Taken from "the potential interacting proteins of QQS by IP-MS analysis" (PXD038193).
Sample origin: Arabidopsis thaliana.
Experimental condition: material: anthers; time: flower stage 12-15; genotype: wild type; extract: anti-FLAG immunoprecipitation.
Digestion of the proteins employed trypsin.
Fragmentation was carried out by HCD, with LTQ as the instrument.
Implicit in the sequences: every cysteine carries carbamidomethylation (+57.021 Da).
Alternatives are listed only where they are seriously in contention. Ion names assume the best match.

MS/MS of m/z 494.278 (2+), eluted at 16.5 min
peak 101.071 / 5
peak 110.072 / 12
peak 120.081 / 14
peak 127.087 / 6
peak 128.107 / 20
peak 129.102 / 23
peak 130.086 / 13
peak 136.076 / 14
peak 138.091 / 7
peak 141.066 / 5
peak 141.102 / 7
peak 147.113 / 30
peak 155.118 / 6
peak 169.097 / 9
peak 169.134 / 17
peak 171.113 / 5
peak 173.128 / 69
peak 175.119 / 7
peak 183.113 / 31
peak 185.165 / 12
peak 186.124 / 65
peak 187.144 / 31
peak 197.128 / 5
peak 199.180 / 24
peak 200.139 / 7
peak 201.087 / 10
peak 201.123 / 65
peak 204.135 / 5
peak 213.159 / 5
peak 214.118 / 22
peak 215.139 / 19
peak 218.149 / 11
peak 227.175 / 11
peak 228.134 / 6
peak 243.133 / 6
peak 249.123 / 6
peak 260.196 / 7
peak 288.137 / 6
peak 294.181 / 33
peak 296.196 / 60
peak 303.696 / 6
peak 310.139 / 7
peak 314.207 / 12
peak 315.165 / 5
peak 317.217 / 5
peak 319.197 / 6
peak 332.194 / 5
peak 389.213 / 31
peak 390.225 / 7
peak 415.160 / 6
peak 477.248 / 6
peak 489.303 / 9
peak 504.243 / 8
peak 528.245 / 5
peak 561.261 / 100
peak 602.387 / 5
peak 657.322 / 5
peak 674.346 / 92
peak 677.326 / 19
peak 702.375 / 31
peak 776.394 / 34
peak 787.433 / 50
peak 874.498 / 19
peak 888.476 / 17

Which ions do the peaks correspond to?
129.102 [y1-H2O] | 130.086 [y1-NH3] | 147.113 [y1] | 171.113 [int(LG)] | 173.128 [a2] | 183.113 [b2-H2O] | 187.144 [int(TI-CO)] | 197.128 [int(TI-H2O)] | 199.180 [int(IL-CO)] | 200.139 [y2-H2O] | 201.123 [b2] | 215.139 [int(TI)] | 218.149 [y2] | 227.175 [int(IL)] | 296.196 [b3-H2O] | 314.207 [b3] | 315.165 [y3-NH3] | 332.194 [y3] | 389.213 [y4] | 504.243 [y5] | 561.261 [y6] | 657.322 [y7-NH3] | 674.346 [y7] | 787.433 [y8] | 888.476 [y9]

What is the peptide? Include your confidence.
{"VTILGDGNAK": "confident"}
Probable second peptide in the scan: NVVAECLGK/2 at m/z 495.26, with 204.135 [y2] | 214.118 [b2] | 317.217 [y3] | 477.248 [y4] | 677.326 [y6] | 776.394 [y7]